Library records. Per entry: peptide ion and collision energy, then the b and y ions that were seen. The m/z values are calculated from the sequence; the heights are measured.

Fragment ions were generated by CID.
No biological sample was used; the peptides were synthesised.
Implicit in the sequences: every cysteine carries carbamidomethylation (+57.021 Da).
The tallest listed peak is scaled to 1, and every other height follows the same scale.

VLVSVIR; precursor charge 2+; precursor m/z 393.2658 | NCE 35
686.46, 0.03 [y6]
573.37, 1.00 [y5]
498.33, 0.02 [b5]
474.30, 0.25 [y4]
387.27, 0.03 [y3]
312.23, 0.10 [b3]
288.20, 0.04 [y2]
287.19, 0.03 [y5 2+]
213.16, 0.41 [b2]

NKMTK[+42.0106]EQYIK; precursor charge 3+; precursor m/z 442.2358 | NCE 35
1065.50, 0.07 [b8]
951.51, 0.01 [y7]
902.44, 0.02 [b7]
850.47, 0.02 [y6]
774.38, 0.06 [b6]
680.36, 1.00 [y5]
645.34, 0.28 [b5]
605.83, 0.37 [y9 2+]
589.80, 1.00 [b9 2+]
551.32, 0.66 [y4]
541.78, 0.74 [y8 2+]
533.26, 0.61 [b8 2+]
476.26, 0.24 [y7 2+]
475.23, 0.30 [b4]
451.72, 0.18 [b7 2+]
425.74, 0.69 [y6 2+]
423.26, 0.52 [y3]
387.69, 0.44 [b6 2+]
374.19, 0.13 [b3]
340.68, 0.12 [y5 2+]
323.17, 0.63 [b5 2+]
276.16, 0.13 [y4 2+]
260.20, 0.16 [y2]
243.15, 0.20 [b2]
212.13, 0.03 [y3 2+]
147.11, 0.42 [y1]

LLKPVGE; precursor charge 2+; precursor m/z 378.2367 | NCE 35
642.38, 0.11 [y6]
608.41, 0.05 [b6]
551.39, 0.07 [b5]
529.30, 1.00 [y5]
401.20, 0.08 [y4]
355.27, 0.02 [b3]
227.18, 0.30 [b2]
205.08, 0.05 [y2]
148.06, 0.02 [y1]

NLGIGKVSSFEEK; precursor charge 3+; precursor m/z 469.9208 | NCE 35
856.49, 0.02 [b9]
825.40, 0.14 [y7]
769.46, 0.06 [b8]
726.33, 1.00 [y6]
682.42, 0.37 [b7]
647.36, 0.97 [y12 2+]
639.30, 0.87 [y5]
631.32, 0.06 [b12 2+]
590.81, 0.04 [y11 2+]
583.36, 0.24 [b6]
566.80, 0.08 [b11 2+]
562.30, 0.03 [y10 2+]
552.27, 0.37 [y4]
502.28, 0.03 [b10 2+]
455.26, 0.11 [b5]
428.75, 0.07 [b9 2+]
413.20, 0.35 [y7 2+]
405.20, 0.13 [y3]
385.23, 0.30 [b8 2+]
363.67, 0.47 [y6 2+]
341.72, 0.50 [b7 2+]
320.15, 0.13 [y5 2+]
292.18, 0.07 [b6 2+]
285.16, 0.04 [b3]
276.64, 0.08 [y4 2+]
276.16, 0.13 [y2]
228.13, 0.02 [b2]
147.11, 0.02 [y1]

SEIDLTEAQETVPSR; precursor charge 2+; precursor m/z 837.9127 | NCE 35
1500.71, 0.02 [b14]
1345.66, 0.03 [y12]
1316.62, 0.77 [b12]
1230.63, 0.02 [y11]
1217.55, 0.23 [b11]
1117.55, 0.14 [y10]
1116.51, 0.11 [b10]
1016.50, 0.11 [y9]
987.46, 0.07 [b9]
887.46, 0.14 [y8]
859.40, 0.04 [b8]
816.42, 0.08 [y7]
788.37, 0.05 [b7]
729.88, 0.02 [y13 2+]
688.36, 0.11 [y6]
659.32, 0.03 [b6]
559.32, 0.11 [y5]
558.28, 0.04 [b5]
458.27, 0.28 [y4]
445.19, 0.02 [b4]
359.20, 1.00 [y3]

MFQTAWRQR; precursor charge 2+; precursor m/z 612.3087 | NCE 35
1049.50, 0.97 [b8]
945.50, 0.16 [y7]
921.44, 0.97 [b7]
817.44, 0.34 [y6]
765.34, 0.12 [b6]
716.40, 0.31 [y5]
645.36, 0.34 [y4]
579.26, 0.34 [b5]
546.79, 0.47 [y8 2+]
525.25, 1.00 [b8 2+]
508.22, 0.41 [b4]
473.25, 0.47 [y7 2+]
461.22, 0.09 [b7 2+]
459.28, 0.19 [y3]
409.23, 0.31 [y6 2+]
407.17, 0.47 [b3]
358.70, 0.38 [y5 2+]
323.18, 0.06 [y4 2+]
303.18, 0.62 [y2]
279.12, 0.59 [b2]
175.12, 0.16 [y1]

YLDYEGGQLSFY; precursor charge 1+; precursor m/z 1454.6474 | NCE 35
1273.57, 1.00 [b11]
1178.50, 0.04 [y10]
1126.51, 0.49 [b10]
1063.47, 0.11 [y9]
1039.47, 0.71 [b9]
926.39, 0.41 [b8]
900.41, 0.18 [y8]
798.33, 0.04 [b7]
771.37, 0.16 [y7]
741.31, 0.03 [b6]
714.35, 0.02 [y6]
684.29, 0.07 [b5]
657.32, 0.04 [y5]
555.24, 0.04 [b4]

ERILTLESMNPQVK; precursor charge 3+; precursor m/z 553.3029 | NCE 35
1073.57, 0.02 [b9]
942.53, 0.07 [b8]
932.45, 0.12 [y8]
855.49, 0.13 [b7]
803.41, 0.26 [y7]
764.93, 0.09 [y13 2+]
756.40, 1.00 [b13 2+]
726.45, 0.14 [b6]
716.38, 0.27 [y6]
706.86, 0.22 [b12 2+]
686.88, 0.02 [y12 2+]
642.83, 0.04 [b11 2+]
630.34, 0.01 [y11 2+]
613.37, 0.11 [b5]
594.31, 0.53 [b10 2+]
585.34, 0.66 [y5]
573.79, 0.06 [y10 2+]
537.29, 0.36 [b9 2+]
523.27, 0.18 [y9 2+]
512.32, 0.12 [b4]
471.77, 0.28 [b8 2+]
471.29, 0.46 [y4]
466.73, 0.12 [y8 2+]
428.25, 0.23 [b7 2+]
402.21, 0.21 [y7 2+]
399.24, 0.04 [b3]
374.24, 0.02 [y3]
363.73, 0.06 [b6 2+]
358.69, 0.04 [y6 2+]
307.19, 0.01 [b5 2+]
293.17, 0.05 [y5 2+]
286.15, 0.03 [b2]
256.66, 0.02 [b4 2+]
246.18, 0.07 [y2]
236.15, 0.02 [y4 2+]
200.12, 0.01 [b3 2+]
187.62, 0.03 [y3 2+]